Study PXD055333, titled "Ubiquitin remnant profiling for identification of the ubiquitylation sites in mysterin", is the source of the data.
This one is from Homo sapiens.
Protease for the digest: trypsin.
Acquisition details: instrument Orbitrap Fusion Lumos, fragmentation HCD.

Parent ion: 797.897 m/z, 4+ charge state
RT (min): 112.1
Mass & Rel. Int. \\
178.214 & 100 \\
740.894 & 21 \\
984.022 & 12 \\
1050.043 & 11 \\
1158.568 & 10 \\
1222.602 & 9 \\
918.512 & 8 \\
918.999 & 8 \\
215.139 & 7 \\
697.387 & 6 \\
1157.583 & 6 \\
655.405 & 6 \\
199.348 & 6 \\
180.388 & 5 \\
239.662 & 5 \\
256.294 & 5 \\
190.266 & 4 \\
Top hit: EIASTLMESEMMEILSVLAK(+114.04)GDHSPVTR (weak, 60%)
Interpreted peaks: 215.139 -> a2; 697.387 -> y12++; 740.894 -> y13++; 918.512 -> y16++; 984.022 -> y17++; 1157.583 -> y20++